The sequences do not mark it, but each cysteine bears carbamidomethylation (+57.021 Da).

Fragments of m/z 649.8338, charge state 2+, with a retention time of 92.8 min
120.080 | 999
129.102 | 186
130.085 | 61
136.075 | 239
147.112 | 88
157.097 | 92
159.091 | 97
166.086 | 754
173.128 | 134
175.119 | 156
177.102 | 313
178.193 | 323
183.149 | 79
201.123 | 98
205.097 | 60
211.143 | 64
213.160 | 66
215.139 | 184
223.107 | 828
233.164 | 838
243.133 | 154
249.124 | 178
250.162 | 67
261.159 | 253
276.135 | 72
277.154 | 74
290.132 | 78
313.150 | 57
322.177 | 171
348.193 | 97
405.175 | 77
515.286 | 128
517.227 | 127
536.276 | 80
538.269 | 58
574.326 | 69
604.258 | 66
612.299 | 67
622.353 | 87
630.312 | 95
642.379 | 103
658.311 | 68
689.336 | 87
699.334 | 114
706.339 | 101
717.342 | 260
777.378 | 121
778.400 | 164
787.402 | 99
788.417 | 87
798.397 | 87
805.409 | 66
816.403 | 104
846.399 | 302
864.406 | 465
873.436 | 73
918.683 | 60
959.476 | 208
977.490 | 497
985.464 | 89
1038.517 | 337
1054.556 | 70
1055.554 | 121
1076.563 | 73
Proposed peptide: FISDKDASIVGF
P(correct): 99%
Molecular formula: C60H91N13O19 | Monoisotopic mass: 1297.6554 Da | Intensity explained: 58% | From protein: Protein disulfide-isomerase A3 (PDIA3, P30101) | Neutral mass: 1297.653 Da | Cleavage: one end was not made by the enzyme
Marked peaks: imm(F) = 120.080; a2+ = 233.164; y2+ = 223.107; y1+ = 166.086; b9+ = 977.490; b8+ = 864.406; y10+ = 1038.517; b8-H2O+ = 846.399; b2+ = 261.159; b9-H2O+ = 959.476; internal VG-CO = 129.102; y3+ = 322.177; internal IS-CO = 173.128; b7+ = 777.378; b6+ = 706.339; internal IS = 201.123; b3+ = 348.193; internal VG = 157.097; b10+ = 1076.563; internal IV = 213.160; y2-H2O+ = 205.097

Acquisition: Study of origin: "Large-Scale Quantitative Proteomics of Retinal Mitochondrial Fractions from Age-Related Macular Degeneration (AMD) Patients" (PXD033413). Taxon: Homo sapiens. Sample conditions: material: retinal pigment epithelium, organelle-enriched fraction; clinical group: early AMD (Minnesota Grading System stage 2). The sample was digested using trypsin. The instrument used was Orbitrap Fusion Lumos.